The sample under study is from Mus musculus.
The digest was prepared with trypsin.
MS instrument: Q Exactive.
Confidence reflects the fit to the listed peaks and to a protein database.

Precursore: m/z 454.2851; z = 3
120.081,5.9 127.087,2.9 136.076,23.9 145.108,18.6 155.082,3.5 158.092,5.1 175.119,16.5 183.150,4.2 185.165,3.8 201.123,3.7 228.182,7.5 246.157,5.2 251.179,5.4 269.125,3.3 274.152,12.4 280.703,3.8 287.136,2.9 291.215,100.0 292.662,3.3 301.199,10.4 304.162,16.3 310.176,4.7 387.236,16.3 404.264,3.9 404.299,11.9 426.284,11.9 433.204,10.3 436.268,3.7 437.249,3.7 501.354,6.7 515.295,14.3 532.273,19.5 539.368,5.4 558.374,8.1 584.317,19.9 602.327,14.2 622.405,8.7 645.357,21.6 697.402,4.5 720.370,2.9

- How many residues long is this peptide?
  10 amino acid residues.

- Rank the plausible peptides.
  {"[iTRAQ4plex]-APILTYGPLK[iTRAQ4plex]": 0.99}

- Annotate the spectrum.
  - 291.22: y1+
- 404.30: y2+
- 501.35: y3+
- 251.18: y3++
- 558.37: y4+
- 426.28: b3+
- 539.37: b4+
- 622.41: b5-H2O+
- 127.09: int(GP-CO)
- 155.08: int(GP)
- 645.36: int(PILTYG)
- 136.08: imm Y
- 145.11: tag ion

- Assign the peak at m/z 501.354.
  Assignment for m/z 501.354: y3+, i.e. the last 3 residues (PLK), charge 1+.

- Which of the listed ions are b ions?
  b3 and b4.